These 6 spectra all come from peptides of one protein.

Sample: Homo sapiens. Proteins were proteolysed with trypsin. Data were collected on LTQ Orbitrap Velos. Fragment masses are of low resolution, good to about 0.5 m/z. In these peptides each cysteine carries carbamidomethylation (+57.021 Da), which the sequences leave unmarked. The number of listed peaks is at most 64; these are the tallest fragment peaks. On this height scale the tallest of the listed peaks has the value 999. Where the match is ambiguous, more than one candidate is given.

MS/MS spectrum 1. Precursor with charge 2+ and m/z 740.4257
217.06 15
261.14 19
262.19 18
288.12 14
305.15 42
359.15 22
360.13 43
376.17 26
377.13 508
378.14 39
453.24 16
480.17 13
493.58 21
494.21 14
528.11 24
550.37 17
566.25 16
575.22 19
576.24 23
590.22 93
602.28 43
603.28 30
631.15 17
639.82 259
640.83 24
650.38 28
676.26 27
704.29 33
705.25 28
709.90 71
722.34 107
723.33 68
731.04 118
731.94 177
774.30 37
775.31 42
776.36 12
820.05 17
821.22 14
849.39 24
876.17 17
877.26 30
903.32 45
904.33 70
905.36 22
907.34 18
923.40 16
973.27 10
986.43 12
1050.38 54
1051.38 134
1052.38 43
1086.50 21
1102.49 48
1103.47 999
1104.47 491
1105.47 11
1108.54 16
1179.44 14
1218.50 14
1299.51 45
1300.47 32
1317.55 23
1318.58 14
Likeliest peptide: R[Label:13C(6)]VDPVYIHLAER[Label:13C(6)]
Certainty: very high, 99%
Labelled peaks:
217.06 15 ?
261.14 19 ?
262.19 18 ?
288.12 14 ?
305.15 42 ?
359.15 22 b3-H2O
360.13 43 b3-NH3
376.17 26 ?
377.13 508 b3
378.14 39 b3 isotope
453.24 16 ?
480.17 13 ?
493.58 21 ?
494.21 14 y4
528.11 24 ?
550.37 17 ?
566.25 16 ?
575.22 19 ?
576.24 23 ?
590.22 93 ?
602.28 43 ?
603.28 30 ?
631.15 17 ?
639.82 259 ?
640.83 24 ?
650.38 28 ?
676.26 27 ?
704.29 33 ?
705.25 28 ?
709.90 71 ?
722.34 107 ?
723.33 68 ?
731.04 118 prec-H2O++
731.94 177 ?
774.30 37 ?
775.31 42 ?
776.36 12 ?
820.05 17 ?
821.22 14 ?
849.39 24 b7
876.17 17 ?
877.26 30 ?
903.32 45 ?
904.33 70 ?
905.36 22 ?
907.34 18 ?
923.40 16 ?
973.27 10 ?
986.43 12 ?
1050.38 54 ?
1051.38 134 ?
1052.38 43 ?
1086.50 21 y9-NH3
1102.49 48 ?
1103.47 999 y9
1104.47 491 y9 isotope
1105.47 11 ?
1108.54 16 ?
1179.44 14 ?
1218.50 14 ?
1299.51 45 ?
1300.47 32 ?
1317.55 23 y11
1318.58 14 y11 isotope

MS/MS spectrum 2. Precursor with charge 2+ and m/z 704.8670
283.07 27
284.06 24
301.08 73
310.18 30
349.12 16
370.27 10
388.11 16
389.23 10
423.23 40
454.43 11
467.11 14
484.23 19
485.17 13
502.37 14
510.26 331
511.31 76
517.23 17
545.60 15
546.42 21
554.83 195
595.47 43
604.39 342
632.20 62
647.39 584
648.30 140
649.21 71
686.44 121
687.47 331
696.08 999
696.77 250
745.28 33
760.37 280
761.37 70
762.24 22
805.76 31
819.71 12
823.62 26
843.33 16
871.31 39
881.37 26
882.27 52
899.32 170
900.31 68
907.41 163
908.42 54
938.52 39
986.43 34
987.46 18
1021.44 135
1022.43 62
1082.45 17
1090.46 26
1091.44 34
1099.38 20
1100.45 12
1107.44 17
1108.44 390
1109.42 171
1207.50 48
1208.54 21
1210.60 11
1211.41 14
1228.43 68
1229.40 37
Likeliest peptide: NSVSNFLHSLER[Label:13C(6)]
Certainty: very high, 99%
Labelled peaks:
283.07 27 b3-H2O
284.06 24 ?
301.08 73 b3
310.18 30 y2
349.12 16 ?
370.27 10 ?
388.11 16 b4
389.23 10 ?
423.23 40 y3
454.43 11 ?
467.11 14 ?
484.23 19 ?
485.17 13 ?
502.37 14 ?
510.26 331 y4
511.31 76 ?
517.23 17 ?
545.60 15 ?
546.42 21 ?
554.83 195 y9++
595.47 43 ?
604.39 342 y10++
632.20 62 b6-NH3
647.39 584 y5
648.30 140 y5 isotope
649.21 71 b6
686.44 121 ?
687.47 331 ?
696.08 999 prec-H2O++
696.77 250 prec-NH3++
745.28 33 b7-NH3
760.37 280 y6
761.37 70 y6 isotope
762.24 22 ?
805.76 31 ?
819.71 12 ?
823.62 26 ?
843.33 16 ?
871.31 39 a8
881.37 26 b8-H2O
882.27 52 b8-NH3
899.32 170 b8
900.31 68 b8 isotope
907.41 163 y7
908.42 54 y7 isotope
938.52 39 ?
986.43 34 b9
987.46 18 b9 isotope
1021.44 135 y8
1022.43 62 y8 isotope
1082.45 17 ?
1090.46 26 y9-H2O
1091.44 34 y9-NH3
1099.38 20 b10
1100.45 12 b10 isotope
1107.44 17 ?
1108.44 390 y9
1109.42 171 y9 isotope
1207.50 48 y10
1208.54 21 y10 isotope
1210.60 11 ?
1211.41 14 ?
1228.43 68 b11
1229.40 37 b11 isotope

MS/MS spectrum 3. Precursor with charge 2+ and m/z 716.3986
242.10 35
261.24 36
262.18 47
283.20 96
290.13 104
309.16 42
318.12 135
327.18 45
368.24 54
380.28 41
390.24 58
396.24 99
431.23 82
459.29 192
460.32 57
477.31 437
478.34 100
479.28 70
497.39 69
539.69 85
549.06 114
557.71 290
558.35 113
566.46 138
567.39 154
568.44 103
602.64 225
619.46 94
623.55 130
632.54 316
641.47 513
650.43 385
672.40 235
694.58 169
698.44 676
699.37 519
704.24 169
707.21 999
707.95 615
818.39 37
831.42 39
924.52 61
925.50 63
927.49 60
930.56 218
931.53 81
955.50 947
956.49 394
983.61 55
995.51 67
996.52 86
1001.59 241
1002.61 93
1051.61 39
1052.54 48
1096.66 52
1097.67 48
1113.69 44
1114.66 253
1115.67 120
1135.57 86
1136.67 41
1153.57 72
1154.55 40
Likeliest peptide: WMLAGR[Label:13C(6)]PHPTQK[Label:2H(4)]
Certainty: very high, 99%
Labelled peaks:
242.10 35 ?
261.24 36 y2-H2O
262.18 47 y2-NH3
283.20 96 ?
290.13 104 a2
309.16 42 ?
318.12 135 b2
327.18 45 ?
368.24 54 ?
380.28 41 y3
390.24 58 ?
396.24 99 ?
431.23 82 b3
459.29 192 y4-H2O
460.32 57 ?
477.31 437 y4
478.34 100 y4 isotope
479.28 70 ?
497.39 69 ?
539.69 85 ?
549.06 114 ?
557.71 290 ?
558.35 113 ?
566.46 138 ?
567.39 154 ?
568.44 103 ?
602.64 225 ?
619.46 94 ?
623.55 130 y11++
632.54 316 ?
641.47 513 b11++
650.43 385 ?
672.40 235 ?
694.58 169 ?
698.44 676 ?
699.37 519 ?
704.24 169 ?
707.21 999 prec-H2O++
707.95 615 ?
818.39 37 b7
831.42 39 ?
924.52 61 ?
925.50 63 ?
927.49 60 a8
930.56 218 y8
931.53 81 y8 isotope
955.50 947 b8
956.49 394 b8 isotope
983.61 55 y9-H2O
995.51 67 ?
996.52 86 ?
1001.59 241 y9
1002.61 93 y9 isotope
1051.61 39 ?
1052.54 48 b9
1096.66 52 y10-H2O
1097.67 48 ?
1113.69 44 ?
1114.66 253 y10
1115.67 120 y10 isotope
1135.57 86 b10-H2O
1136.67 41 ?
1153.57 72 b10
1154.55 40 b10 isotope

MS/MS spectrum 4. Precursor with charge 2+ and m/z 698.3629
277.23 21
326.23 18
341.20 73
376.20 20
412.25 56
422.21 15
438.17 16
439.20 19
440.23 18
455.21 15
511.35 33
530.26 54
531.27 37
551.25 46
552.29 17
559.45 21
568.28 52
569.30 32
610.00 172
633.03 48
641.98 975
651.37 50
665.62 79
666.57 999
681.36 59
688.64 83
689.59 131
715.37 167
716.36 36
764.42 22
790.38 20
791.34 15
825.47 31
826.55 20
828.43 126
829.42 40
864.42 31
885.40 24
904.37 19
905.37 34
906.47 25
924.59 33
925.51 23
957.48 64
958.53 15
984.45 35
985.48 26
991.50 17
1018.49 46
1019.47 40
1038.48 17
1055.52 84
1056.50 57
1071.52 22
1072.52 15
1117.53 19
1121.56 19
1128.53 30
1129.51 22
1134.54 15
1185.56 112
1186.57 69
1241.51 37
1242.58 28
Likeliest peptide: LPGGNEIGM[Oxidation]VAWK[Label:13C(6)15N(2)]
Certainty: very high, 99%
Labelled peaks:
277.23 21 ?
326.23 18 ?
341.20 73 y2
376.20 20 ?
412.25 56 y3
422.21 15 b5-NH3
438.17 16 ?
439.20 19 b5
440.23 18 ?
455.21 15 ?
511.35 33 y4
530.26 54 ?
531.27 37 ?
551.25 46 b6-NH3
552.29 17 b6-NH3 isotope
559.45 21 ?
568.28 52 b6
569.30 32 ?
610.00 172 ?
633.03 48 ?
641.98 975 y12++
651.37 50 ?
665.62 79 ?
666.57 999 ?
681.36 59 b7
688.64 83 ?
689.59 131 prec-H2O++
715.37 167 y6
716.36 36 y6 isotope
764.42 22 ?
790.38 20 ?
791.34 15 ?
825.47 31 ?
826.55 20 ?
828.43 126 y7
829.42 40 y7 isotope
864.42 31 ?
885.40 24 b9
904.37 19 ?
905.37 34 ?
906.47 25 ?
924.59 33 ?
925.51 23 ?
957.48 64 y8
958.53 15 y8 isotope
984.45 35 b10
985.48 26 b10 isotope
991.50 17 ?
1018.49 46 ?
1019.47 40 ?
1038.48 17 ?
1055.52 84 b11
1056.50 57 b11 isotope
1071.52 22 y9
1072.52 15 y9 isotope
1117.53 19 ?
1121.56 19 ?
1128.53 30 y10
1129.51 22 y10 isotope
1134.54 15 ?
1185.56 112 y11
1186.57 69 y11 isotope
1241.51 37 b12
1242.58 28 b12 isotope

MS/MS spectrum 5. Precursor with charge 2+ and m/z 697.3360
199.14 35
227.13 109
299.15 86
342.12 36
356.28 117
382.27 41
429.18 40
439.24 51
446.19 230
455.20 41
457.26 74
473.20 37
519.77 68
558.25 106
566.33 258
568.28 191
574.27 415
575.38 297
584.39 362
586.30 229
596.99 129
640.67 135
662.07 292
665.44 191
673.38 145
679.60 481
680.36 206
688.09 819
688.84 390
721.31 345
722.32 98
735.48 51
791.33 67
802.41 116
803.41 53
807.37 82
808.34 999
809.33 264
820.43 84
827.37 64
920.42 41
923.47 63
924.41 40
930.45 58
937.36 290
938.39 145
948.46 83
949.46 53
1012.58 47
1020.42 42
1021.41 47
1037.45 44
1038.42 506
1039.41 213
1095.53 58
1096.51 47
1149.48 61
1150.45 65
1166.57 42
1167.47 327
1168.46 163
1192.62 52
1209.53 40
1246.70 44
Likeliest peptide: LLETESFQM[Oxidation]NR[Label:13C(6)15N(4)]
Certainty: very high, 99%
Labelled peaks:
199.14 35 a2
227.13 109 b2
299.15 86 y2
342.12 36 ?
356.28 117 b3
382.27 41 ?
429.18 40 ?
439.24 51 b4-H2O
446.19 230 y3
455.20 41 ?
457.26 74 b4
473.20 37 ?
519.77 68 y8++
558.25 106 a5
566.33 258 ?
568.28 191 b5-H2O
574.27 415 y4
575.38 297 ?
584.39 362 y9++
586.30 229 b5
596.99 129 ?
640.67 135 y10++
662.07 292 ?
665.44 191 ?
673.38 145 b6
679.60 481 ?
680.36 206 ?
688.09 819 prec-H2O++
688.84 390 ?
721.31 345 y5
722.32 98 y5 isotope
735.48 51 ?
791.33 67 y6-NH3
802.41 116 b7-H2O
803.41 53 ?
807.37 82 ?
808.34 999 y6
809.33 264 y6 isotope
820.43 84 b7
827.37 64 ?
920.42 41 ?
923.47 63 ?
924.41 40 ?
930.45 58 b8-H2O
937.36 290 y7
938.39 145 y7 isotope
948.46 83 b8
949.46 53 b8 isotope
1012.58 47 ?
1020.42 42 y8-H2O
1021.41 47 y8-NH3
1037.45 44 ?
1038.42 506 y8
1039.41 213 y8 isotope
1095.53 58 b9
1096.51 47 b9 isotope
1149.48 61 y9-H2O
1150.45 65 y9-NH3
1166.57 42 ?
1167.47 327 y9
1168.46 163 y9 isotope
1192.62 52 b10-NH3
1209.53 40 b10
1246.70 44 ?

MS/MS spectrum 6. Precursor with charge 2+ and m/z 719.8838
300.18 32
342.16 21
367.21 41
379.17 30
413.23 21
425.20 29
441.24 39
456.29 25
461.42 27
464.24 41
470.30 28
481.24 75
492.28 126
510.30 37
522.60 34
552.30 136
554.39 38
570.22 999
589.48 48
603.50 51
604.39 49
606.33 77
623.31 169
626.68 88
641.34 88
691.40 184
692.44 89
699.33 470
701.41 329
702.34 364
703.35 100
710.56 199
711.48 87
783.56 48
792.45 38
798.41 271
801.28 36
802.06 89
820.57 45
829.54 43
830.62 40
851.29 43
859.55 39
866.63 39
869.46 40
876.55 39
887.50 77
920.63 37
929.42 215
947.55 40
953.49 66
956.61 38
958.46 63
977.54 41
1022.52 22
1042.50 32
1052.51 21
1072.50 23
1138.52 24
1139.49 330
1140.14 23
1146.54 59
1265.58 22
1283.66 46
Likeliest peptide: EGLPLMVFANWR[Label:13C(6)]
Certainty: very high, 99%
Labelled peaks:
300.18 32 b3
342.16 21 ?
367.21 41 y2
379.17 30 b4-H2O
413.23 21 ?
425.20 29 ?
441.24 39 ?
456.29 25 ?
461.42 27 ?
464.24 41 y3-NH3
470.30 28 ?
481.24 75 y3
492.28 126 b5-H2O
510.30 37 b5
522.60 34 ?
552.30 136 y4
554.39 38 ?
570.22 999 y9++
589.48 48 ?
603.50 51 ?
604.39 49 ?
606.33 77 ?
623.31 169 b6-H2O
626.68 88 y10++
641.34 88 b6
691.40 184 ?
692.44 89 ?
699.33 470 y5
701.41 329 ?
702.34 364 ?
703.35 100 ?
710.56 199 prec-H2O++
711.48 87 ?
783.56 48 ?
792.45 38 ?
798.41 271 y6
801.28 36 ?
802.06 89 ?
820.57 45 ?
829.54 43 ?
830.62 40 ?
851.29 43 ?
859.55 39 ?
866.63 39 ?
869.46 40 b8-H2O
876.55 39 ?
887.50 77 b8
920.63 37 ?
929.42 215 y7
947.55 40 ?
953.49 66 ?
956.61 38 ?
958.46 63 b9
977.54 41 ?
1022.52 22 ?
1042.50 32 y8
1052.51 21 ?
1072.50 23 b10
1138.52 24 ?
1139.49 330 y9
1140.14 23 ?
1146.54 59 ?
1265.58 22 ?
1283.66 46 ?

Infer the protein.
Acetyl-CoA carboxylase 1 (ACACA, Q13085).